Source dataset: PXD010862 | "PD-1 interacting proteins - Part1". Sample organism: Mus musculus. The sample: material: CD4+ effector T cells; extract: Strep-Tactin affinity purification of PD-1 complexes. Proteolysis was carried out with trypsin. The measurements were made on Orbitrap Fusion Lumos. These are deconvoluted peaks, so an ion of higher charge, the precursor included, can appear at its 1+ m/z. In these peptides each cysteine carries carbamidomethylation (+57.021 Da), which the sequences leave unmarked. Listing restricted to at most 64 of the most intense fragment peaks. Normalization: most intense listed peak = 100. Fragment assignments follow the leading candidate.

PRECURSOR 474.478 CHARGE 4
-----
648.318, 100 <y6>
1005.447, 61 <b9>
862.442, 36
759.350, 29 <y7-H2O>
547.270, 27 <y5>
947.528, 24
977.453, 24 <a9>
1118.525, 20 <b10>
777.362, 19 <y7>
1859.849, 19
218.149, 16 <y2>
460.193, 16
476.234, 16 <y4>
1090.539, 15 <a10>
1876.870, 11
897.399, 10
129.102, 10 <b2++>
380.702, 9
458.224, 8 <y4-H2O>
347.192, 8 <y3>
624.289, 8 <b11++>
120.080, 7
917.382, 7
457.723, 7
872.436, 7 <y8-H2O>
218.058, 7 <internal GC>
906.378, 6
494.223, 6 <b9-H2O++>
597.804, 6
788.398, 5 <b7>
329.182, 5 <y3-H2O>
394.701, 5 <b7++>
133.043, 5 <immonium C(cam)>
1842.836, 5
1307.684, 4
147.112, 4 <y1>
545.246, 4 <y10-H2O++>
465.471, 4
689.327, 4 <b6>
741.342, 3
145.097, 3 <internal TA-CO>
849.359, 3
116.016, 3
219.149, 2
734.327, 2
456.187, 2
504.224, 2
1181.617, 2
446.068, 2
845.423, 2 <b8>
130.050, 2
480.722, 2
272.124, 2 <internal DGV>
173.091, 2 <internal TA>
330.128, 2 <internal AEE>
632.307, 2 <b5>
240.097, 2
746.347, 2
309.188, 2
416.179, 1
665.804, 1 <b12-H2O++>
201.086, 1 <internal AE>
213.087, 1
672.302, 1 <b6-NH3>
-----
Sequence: KKMEDGVGCLETAEEAK
Est. probability: 99%
Mods: only the fixed ones
Elemental formula: C77H131N21O30S2
Calculated monoisotopic mass: 1893.8812 Da
Bond coverage: 13 of 16
Protein: Myosin-9 (Myh9, Q8VDD5)
Position in protein: 1371-1387
Organism: Mus musculus
Order not fixed by the main ion series: M3-D5